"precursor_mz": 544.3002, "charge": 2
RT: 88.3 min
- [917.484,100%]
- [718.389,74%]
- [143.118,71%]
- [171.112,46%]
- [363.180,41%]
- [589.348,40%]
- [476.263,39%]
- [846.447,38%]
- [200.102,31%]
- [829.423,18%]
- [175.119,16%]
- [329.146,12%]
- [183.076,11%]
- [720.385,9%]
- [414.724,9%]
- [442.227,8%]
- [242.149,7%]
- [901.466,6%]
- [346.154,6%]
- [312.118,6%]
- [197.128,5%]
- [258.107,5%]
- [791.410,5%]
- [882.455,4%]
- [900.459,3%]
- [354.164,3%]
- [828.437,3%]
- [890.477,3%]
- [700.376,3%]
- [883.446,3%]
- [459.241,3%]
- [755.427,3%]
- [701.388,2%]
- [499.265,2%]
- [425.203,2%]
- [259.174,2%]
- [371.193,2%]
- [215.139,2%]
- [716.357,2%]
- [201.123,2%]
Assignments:
m/z 175.119: y(1)+
m/z 363.180: y(3)+
m/z 476.263: y(4)+
m/z 589.348: y(5)+
m/z 718.389: y(6)+
m/z 846.447: y(7)+
m/z 917.484: y(8)+
m/z 459.241: y(8)++
m/z 171.112: b(2)+
m/z 242.149: b(3)+
m/z 346.154: y(3)-NH3+
m/z 700.376: y(6)-H2O+
m/z 828.437: y(7)-H2O+
m/z 829.423: y(7)-NH3+
m/z 414.724: y(7)-H2O++
m/z 900.459: y(8)-NH3+
m/z 143.118: a(2)+
m/z 200.102: internal AQ
m/z 258.107: internal QE
m/z 329.146: internal AQE
m/z 371.193: internal QEL
m/z 442.227: internal AQEL
Possible peptides:
  AVAQELIGMR: 0.99
Modified residues: none; Elemental formula: C46H82N14O14S; Error: +0.3 ppm; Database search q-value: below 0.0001; Residues whose order the peaks leave open: A1-V2, G8-M9

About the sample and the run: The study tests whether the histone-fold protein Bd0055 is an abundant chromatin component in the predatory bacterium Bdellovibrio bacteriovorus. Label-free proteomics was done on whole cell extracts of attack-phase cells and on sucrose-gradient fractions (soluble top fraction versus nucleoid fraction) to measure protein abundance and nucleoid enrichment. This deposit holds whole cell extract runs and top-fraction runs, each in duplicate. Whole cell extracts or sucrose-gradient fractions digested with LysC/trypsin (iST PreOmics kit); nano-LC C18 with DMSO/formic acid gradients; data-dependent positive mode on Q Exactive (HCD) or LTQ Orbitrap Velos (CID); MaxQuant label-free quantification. Experimental condition: organism: Bdellovibrio bacteriovorus; material: cells; extract: whole cell extract; method: Q Exactive, HCD, 120 min gradient. Proteolysis was carried out with trypsin. The experiment used HCD for fragmentation.